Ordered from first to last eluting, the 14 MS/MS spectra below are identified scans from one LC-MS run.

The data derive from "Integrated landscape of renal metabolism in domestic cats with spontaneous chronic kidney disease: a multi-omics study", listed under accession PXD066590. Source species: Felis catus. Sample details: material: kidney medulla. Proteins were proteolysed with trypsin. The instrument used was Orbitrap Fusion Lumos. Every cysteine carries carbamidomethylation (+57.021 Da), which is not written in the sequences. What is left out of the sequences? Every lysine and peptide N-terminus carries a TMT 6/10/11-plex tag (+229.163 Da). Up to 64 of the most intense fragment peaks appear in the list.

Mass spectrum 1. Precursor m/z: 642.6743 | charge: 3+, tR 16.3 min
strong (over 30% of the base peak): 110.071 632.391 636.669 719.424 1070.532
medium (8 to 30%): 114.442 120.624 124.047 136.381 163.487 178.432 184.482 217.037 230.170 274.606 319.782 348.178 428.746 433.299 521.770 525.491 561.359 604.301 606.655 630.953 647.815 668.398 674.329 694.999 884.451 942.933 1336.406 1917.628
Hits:
* TISHESGEHSAQGK	very strong, 99%
Species: Felis catus
Fragment ions:
110.07 → imm H
230.17 → whole tag
428.75 → y(6)(2+)
433.30 → y(2)
521.77 → y(8)(2+)
561.36 → y(3)
604.30 → b(9)(2+)
632.39 → y(4)
636.67 → prec-H2O(3+)
647.82 → b(10)(2+)
668.40 → b(4)
674.33 → b(11)-H2O(2+)
719.42 → y(5)
1070.53 → b(8)

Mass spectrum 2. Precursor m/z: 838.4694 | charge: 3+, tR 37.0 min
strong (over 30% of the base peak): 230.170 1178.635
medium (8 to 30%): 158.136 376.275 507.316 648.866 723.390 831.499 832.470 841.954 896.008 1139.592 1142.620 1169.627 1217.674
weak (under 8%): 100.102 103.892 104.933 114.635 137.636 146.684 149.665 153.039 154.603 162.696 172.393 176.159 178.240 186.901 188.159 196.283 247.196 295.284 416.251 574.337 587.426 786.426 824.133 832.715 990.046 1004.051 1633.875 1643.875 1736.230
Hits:
* KEDALSDTKDSEMK	strong, 90%
Species: Felis catus
Fragment ions:
230.17 → whole tag
376.28 → y(1)
416.25 → b(3)(2+)
507.32 → y(2)
574.34 → int(DTK)
587.43 → b(1)
648.87 → y(7)(2+)
723.39 → y(4)
831.50 → b(3)
832.47 → prec-H2O(3+)
841.95 → y(11)(2+)
896.01 → b(10)(2+)
1004.05 → b(12)(2+)
1217.67 → b(7)

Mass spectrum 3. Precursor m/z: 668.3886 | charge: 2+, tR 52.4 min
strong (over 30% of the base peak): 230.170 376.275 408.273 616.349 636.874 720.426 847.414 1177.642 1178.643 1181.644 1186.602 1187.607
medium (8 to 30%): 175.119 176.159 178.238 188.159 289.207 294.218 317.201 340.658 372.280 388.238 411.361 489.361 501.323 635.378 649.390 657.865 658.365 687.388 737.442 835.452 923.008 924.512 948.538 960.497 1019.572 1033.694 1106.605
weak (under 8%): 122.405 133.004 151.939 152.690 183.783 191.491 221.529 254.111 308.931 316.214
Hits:
* SALDACIK	very strong, 99%
Species: Felis catus
Fragment ions:
230.17 → whole tag
289.21 → a(1)
317.20 → b(1)
376.28 → y(1)
388.24 → b(2)
489.36 → y(2)
501.32 → b(3)
616.35 → b(4)
649.39 → y(3)
687.39 → b(5)
720.43 → y(4)
835.45 → y(5)
847.41 → b(6)
948.54 → y(6)
960.50 → b(7)
1019.57 → y(7)

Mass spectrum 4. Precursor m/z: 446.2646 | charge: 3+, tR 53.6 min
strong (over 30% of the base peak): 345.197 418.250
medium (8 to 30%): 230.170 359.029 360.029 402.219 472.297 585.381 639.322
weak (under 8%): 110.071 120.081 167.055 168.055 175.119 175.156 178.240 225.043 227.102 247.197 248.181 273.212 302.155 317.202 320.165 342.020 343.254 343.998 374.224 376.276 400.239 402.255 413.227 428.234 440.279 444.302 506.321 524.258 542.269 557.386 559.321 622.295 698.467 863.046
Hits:
* LELLPEHTR	very strong, 99%
Species: Felis catus
Fragment ions:
110.07 → imm H
175.12 → y(1)
230.17 → whole tag
320.17 → y(5)(2+)
343.25 → b(1)
413.23 → y(3)
444.30 → a(2)
472.30 → b(2)
524.26 → y(4)-H2O
542.27 → y(4)
557.39 → a(3)
585.38 → b(3)
622.30 → y(5)-NH3
639.32 → y(5)
698.47 → b(4)

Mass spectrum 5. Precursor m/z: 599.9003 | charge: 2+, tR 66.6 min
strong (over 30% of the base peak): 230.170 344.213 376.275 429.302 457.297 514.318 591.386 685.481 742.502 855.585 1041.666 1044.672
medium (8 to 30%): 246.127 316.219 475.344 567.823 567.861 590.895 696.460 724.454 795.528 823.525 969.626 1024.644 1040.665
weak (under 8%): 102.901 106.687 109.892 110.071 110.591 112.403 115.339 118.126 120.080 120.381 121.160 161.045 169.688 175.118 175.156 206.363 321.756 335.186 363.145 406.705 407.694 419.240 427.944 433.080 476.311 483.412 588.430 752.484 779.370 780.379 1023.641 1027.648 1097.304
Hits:
* NIGPLVK	very strong, 99%
Species: Felis catus
Fragment ions:
230.17 → whole tag
316.22 → a(1)
344.21 → b(1)
376.28 → y(1)
429.30 → a(2)
457.30 → b(2)
475.34 → y(2)
514.32 → b(3)
588.43 → y(3)
590.90 → prec-H2O(2+)
591.39 → prec-NH3(2+)
685.48 → y(4)
696.46 → a(5)
724.45 → b(5)
742.50 → y(5)
795.53 → a(6)
823.53 → b(6)
855.59 → y(6)

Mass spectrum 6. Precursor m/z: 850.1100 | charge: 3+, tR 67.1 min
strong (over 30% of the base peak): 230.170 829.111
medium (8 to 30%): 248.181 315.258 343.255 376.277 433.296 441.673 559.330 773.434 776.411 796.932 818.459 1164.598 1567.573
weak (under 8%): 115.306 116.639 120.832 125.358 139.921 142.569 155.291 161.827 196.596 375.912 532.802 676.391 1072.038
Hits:
* ITDNM[Oxidation]FCAGYKPNEGK	strong, 90%
Species: Felis catus
Fragment ions:
230.17 → whole tag
315.26 → a(1)
343.26 → b(1)
376.28 → y(1)
433.30 → y(2)
559.33 → b(3)
676.39 → y(4)
773.43 → y(5)

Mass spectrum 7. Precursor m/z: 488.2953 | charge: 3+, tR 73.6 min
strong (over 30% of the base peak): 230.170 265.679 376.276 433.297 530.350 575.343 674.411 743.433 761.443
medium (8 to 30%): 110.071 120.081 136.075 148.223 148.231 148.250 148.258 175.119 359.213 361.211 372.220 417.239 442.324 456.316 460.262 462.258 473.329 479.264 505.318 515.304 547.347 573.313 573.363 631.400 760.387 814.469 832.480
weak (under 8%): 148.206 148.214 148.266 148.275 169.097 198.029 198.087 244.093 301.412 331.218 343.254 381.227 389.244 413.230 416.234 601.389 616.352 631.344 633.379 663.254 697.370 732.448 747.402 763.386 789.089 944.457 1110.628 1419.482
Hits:
* MTLVSATPGK	very strong, 99%
Species: Felis catus
Fragment ions:
230.17 → whole tag
265.68 → y(3)(2+)
361.21 → b(1)
376.28 → y(1)
433.30 → y(2)
462.26 → b(2)
530.35 → y(3)
547.35 → a(3)
575.34 → b(3)
631.40 → y(4)
674.41 → b(4)
743.43 → b(5)-H2O
761.44 → b(5)
814.47 → b(6)-H2O
832.48 → b(6)

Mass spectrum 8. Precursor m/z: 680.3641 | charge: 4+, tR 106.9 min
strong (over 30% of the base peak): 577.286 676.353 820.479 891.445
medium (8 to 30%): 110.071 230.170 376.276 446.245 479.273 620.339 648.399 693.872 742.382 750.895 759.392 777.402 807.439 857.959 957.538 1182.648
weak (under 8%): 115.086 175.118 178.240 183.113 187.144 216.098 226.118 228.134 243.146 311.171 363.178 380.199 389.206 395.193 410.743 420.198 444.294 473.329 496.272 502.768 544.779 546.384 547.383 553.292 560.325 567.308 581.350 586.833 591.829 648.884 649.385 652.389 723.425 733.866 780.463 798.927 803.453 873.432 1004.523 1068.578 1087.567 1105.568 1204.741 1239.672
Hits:
* DTMVTNLTLNFGPQHPAAHGVLR	very strong, 99%
Species: Felis catus
Fragment ions:
110.07 → imm H
175.12 → y(1)
216.10 → int(TN)
226.12 → int(PQ)
228.13 → int(NL)
230.17 → whole tag
363.18 → int(PQH)
410.74 → y(8)(2+)
420.20 → int(GPQH)
444.29 → y(4)
446.25 → b(2)
479.27 → y(9)(2+)
577.29 → b(3)
581.35 → y(5)
591.83 → y(11)(2+)
620.34 → y(12)(2+)
652.39 → y(6)
676.35 → b(4)
693.87 → y(13)(2+)
723.43 → y(7)
742.38 → y(14)-NH3(2+)
750.90 → y(14)(2+)
759.39 → b(5)-H2O
777.40 → b(5)
798.93 → y(15)-NH3(2+)
803.45 → y(8)-NH3
807.44 → y(15)(2+)
820.48 → y(8)
857.96 → y(16)(2+)
873.43 → b(6)-H2O
891.45 → b(6)
957.54 → y(9)
1004.52 → b(7)
1068.58 → y(10)-NH3
1087.57 → b(8)-H2O
1105.57 → b(8)
1182.65 → y(11)
1239.67 → y(12)

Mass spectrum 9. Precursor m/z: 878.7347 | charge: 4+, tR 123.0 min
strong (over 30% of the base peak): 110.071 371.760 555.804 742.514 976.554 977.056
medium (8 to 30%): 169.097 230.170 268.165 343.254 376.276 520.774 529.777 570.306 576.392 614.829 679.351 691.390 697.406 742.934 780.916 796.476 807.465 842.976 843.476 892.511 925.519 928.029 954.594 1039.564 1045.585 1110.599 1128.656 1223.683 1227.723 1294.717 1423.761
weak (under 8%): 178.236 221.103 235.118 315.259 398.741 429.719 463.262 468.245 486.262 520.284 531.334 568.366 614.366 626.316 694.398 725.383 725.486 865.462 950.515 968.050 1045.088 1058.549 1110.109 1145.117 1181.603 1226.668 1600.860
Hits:
* IGPAEVENALAEHPAVAESAVVSSPDPIRK	very strong, 99%
Species: Felis catus
Fragment ions:
110.07 → imm H
169.10 → int(PA)
230.17 → whole tag
235.12 → int(HP)
268.17 → int(PAV)
315.26 → a(1)
343.25 → b(1)
371.76 → y(4)(2+)
376.28 → y(1)
468.25 → int(PAVAE)
568.37 → b(4)
614.37 → y(9)(2+)
697.41 → b(5)
725.49 → y(4)-NH3
742.51 → y(4)
742.93 → y(12)(2+)
780.92 → b(13)(2+)
796.48 → b(6)
842.98 → y(14)(2+)
843.48 → y(14)(2+) M+1
892.51 → y(15)(2+)
925.52 → b(7)
928.03 → y(16)(2+)
954.59 → y(6)
976.55 → y(17)(2+)
977.06 → y(17)(2+) M+1
1039.56 → b(8)
1045.09 → y(18)(2+)
1045.59 → y(18)(2+) M+1
1110.60 → b(9)
1128.66 → y(8)
1145.12 → y(20)(2+)
1223.68 → b(10)
1227.72 → y(9)
1294.72 → b(11)
1423.76 → b(12)

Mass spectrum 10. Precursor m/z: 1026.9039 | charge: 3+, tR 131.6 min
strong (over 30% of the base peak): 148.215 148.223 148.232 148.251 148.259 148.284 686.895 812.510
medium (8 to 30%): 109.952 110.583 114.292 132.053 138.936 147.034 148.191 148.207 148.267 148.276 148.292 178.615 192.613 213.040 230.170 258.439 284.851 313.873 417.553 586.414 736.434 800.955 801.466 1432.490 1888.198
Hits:
* NALKQETEVELYNEFPEPIK	strong, 90%
Species: Felis catus
Fragment ions:
230.17 → whole tag
586.41 → y(3)
686.90 → b(8)(2+)
736.43 → b(9)(2+)
800.96 → b(10)(2+)
812.51 → y(5)

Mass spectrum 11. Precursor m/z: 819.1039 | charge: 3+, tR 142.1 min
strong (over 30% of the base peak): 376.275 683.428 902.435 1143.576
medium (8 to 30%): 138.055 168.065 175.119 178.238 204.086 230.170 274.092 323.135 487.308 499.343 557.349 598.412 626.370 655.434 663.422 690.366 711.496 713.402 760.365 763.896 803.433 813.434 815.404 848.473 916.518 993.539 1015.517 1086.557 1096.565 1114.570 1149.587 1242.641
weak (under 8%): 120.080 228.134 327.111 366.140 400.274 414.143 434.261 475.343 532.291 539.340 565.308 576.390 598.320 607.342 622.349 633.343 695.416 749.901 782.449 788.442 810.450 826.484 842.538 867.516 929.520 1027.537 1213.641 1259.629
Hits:
* LGSPVPSCSVVGAISSYYVQR	very strong, 99%
Species: Felis catus
Fragment ions:
175.12 → y(1)
228.13 → int(VGA)
230.17 → whole tag
400.27 → b(2)
487.31 → b(3)
565.31 → y(4)
655.43 → a(5)
683.43 → b(5)
815.40 → y(6)
867.52 → b(7)
902.44 → y(7)
1015.52 → y(8)
1027.54 → b(8)
1086.56 → y(9)
1096.57 → b(9)-H2O
1114.57 → b(9)
1143.58 → y(10)
1213.64 → b(10)
1242.64 → y(11)

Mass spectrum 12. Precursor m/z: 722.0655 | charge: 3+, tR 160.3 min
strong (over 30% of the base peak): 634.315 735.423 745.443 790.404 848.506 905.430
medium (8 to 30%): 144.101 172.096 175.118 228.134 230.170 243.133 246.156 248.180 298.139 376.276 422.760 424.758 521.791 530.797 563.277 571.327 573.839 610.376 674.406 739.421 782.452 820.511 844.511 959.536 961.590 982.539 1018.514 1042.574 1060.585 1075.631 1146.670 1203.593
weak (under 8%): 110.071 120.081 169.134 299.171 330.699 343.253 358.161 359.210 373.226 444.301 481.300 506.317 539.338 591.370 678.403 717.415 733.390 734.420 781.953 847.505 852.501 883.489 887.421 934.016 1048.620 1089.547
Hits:
* LTFSGLLNALDGVASTEAR	very strong, 99%
Species: Felis catus
Fragment ions:
120.08 → imm F
175.12 → y(1)
228.13 → int(LN)
230.17 → whole tag
246.16 → y(2)
299.17 → int(LNA)
343.25 → b(1)
444.30 → b(2)
563.28 → y(5)
591.37 → b(3)
634.32 → y(6)
678.40 → b(4)
717.42 → b(5)-H2O
735.42 → b(5)
790.40 → y(8)
820.51 → a(6)
848.51 → b(6)
887.42 → y(9)-H2O
905.43 → y(9)
961.59 → b(7)
1018.51 → y(10)
1075.63 → b(8)
1089.55 → y(11)
1146.67 → b(9)
1203.59 → y(12)

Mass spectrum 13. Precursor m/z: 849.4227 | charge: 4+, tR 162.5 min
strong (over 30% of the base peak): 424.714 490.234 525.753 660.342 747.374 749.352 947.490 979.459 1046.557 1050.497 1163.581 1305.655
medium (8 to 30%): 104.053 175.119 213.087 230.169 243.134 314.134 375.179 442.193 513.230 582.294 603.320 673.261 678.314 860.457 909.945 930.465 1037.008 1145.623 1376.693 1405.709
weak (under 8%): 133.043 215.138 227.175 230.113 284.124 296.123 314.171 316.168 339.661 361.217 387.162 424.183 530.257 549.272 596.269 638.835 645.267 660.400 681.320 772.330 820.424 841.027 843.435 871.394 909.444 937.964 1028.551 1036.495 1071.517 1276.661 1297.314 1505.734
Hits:
* MGMEAVMALLEATPDTQACVVSLSGNQSVR	very strong, 99%
Species: Felis catus
Fragment ions:
104.05 → imm M
133.04 → imm C(cam)
175.12 → y(1)
213.09 → int(PD)
215.14 → int(LE-CO)
227.18 → int(LL)
230.11 → int(TQ)
230.17 → whole tag
243.13 → int(LE)
296.12 → int(TPD-H2O)
314.13 → int(TPD)
314.17 → int(LEA)
316.17 → int(MAL)
387.16 → int(SGNQ)
442.19 → int(PDTQ)
513.23 → int(PDTQA)
549.27 → b(3)
603.32 → y(5)
660.34 → y(6)
673.26 → int(PDTQAC)
678.31 → b(4)
747.37 → y(7)
749.35 → b(5)
843.44 → y(8)-NH3
860.46 → y(8)
909.44 → y(17)(2+)
909.95 → y(17)(2+) M+1
930.47 → y(9)-NH3
947.49 → y(9)
979.46 → b(7)
1028.55 → y(10)-H2O
1046.56 → y(10)
1050.50 → b(8)
1145.62 → y(11)
1163.58 → b(9)
1276.66 → b(10)
1305.66 → y(12)
1376.69 → y(13)
1405.71 → b(11)

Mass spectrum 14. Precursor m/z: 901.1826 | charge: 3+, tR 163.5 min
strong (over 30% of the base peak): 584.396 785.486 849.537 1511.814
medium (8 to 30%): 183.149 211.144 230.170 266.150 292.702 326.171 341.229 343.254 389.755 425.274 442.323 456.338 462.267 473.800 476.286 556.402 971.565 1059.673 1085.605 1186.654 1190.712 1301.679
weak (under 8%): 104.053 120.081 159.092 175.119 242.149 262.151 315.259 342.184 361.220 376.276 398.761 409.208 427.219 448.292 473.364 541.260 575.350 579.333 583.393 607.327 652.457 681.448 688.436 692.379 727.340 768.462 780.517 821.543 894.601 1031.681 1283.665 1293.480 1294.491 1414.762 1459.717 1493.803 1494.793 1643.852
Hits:
* LLQPPAPIMPLDTNWPLLTVSR	very strong, 99%
Species: Felis catus
Fragment ions:
104.05 → imm M
159.09 → imm W
175.12 → y(1)
183.15 → int(PI-CO)
211.14 → int(PI)
230.17 → whole tag
242.15 → int(LQ)
262.15 → y(2)
266.15 → int(PPA)
315.26 → a(1)
326.17 → int(PLD)
342.18 → int(PIM)
343.25 → b(1)
361.22 → y(3)
425.27 → int(PLLT)
427.22 → int(PLDT)
456.34 → b(2)
462.27 → y(4)
476.29 → int(PPAPI)
541.26 → int(PLDTN)
556.40 → a(3)
575.35 → y(5)
584.40 → b(3)
607.33 → int(PPAPIM)
681.45 → b(4)
688.44 → y(6)
727.34 → int(PLDTNW)
768.46 → y(7)-NH3
785.49 → y(7)
821.54 → a(6)
849.54 → b(6)
971.57 → y(8)
1031.68 → a(8)
1059.67 → b(8)
1085.61 → y(9)
1186.65 → y(10)
1190.71 → b(9)
1283.67 → y(11)-H2O
1301.68 → y(11)
1414.76 → y(12)
1493.80 → y(13)-H2O
1494.79 → y(13)-NH3
1511.81 → y(13)